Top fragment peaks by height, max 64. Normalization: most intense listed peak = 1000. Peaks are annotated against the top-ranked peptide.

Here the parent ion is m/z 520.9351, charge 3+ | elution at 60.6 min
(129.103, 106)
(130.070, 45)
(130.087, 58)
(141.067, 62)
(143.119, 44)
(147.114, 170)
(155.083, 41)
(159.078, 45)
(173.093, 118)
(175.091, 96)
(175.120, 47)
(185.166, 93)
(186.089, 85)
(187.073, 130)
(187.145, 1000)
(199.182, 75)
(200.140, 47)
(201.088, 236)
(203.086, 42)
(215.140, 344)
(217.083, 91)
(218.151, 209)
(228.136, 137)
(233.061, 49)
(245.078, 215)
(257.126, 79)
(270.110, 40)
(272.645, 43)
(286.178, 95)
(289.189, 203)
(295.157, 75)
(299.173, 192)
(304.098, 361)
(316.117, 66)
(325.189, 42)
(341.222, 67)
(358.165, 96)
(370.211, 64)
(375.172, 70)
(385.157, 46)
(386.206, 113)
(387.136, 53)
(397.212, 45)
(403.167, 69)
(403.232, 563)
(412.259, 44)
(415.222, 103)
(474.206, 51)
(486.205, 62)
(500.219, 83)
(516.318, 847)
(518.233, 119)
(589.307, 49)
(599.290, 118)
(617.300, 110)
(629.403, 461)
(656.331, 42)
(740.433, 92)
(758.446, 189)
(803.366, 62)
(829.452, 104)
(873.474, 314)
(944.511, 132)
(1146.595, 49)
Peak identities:
* 147.114 = y1
* 218.151 = y2
* 289.189 = y3
* 403.232 = y4
* 516.318 = y5
* 629.403 = y6
* 758.446 = y7
* 873.474 = y8
* 944.511 = y9
* 1146.595 = y11
* 215.140 = b2
* 286.178 = b3
* 415.222 = b4
* 518.233 = b5
* 617.300 = b6
* 803.366 = b8
* 129.103 = y1-18
* 130.087 = y1-17
* 200.140 = y2-18
* 386.206 = y4-17
* 740.433 = y7-18
* 397.212 = b4-18
* 500.219 = b5-18
* 599.290 = b6-18
* 187.145 = a2
* 589.307 = a6
* 159.078 = int(AD-28)
* 173.093 = int(AE-28)
* 175.091 = int(CV-28)
* 186.089 = int(NA)
* 187.073 = int(AD)
* 201.088 = int(AE)
* 203.086 = int(CV)
* 217.083 = int(DE-28)
* 228.136 = int(IN)
* 233.061 = int(EC)
* 245.078 = int(DE)
* 257.126 = int(NAA)
* 299.173 = int(INA)
* 304.098 = int(AEC)
* 316.117 = int(ADE)
* 341.222 = int(LIN)
* 358.165 = int(DEL)
* 370.211 = int(INAA)
* 403.167 = int(AECV)
* 412.259 = int(LINA)
Likeliest peptide: TIAECVADELINAAK [0.99]
Molecular formula: C66H113N17O24S; Theoretical neutral mass: 1559.7865 Da; Precursor mass error: -1.9 ppm; Explained intensity: 88%; Bond coverage: 13 of 14; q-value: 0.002

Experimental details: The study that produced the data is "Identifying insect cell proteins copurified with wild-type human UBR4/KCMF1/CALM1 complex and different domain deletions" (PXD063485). Sample from Trichoplusia ni. Enzymatic digestion was performed using trypsin. Fragmentation: HCD; instrument: Orbitrap Exploris 480.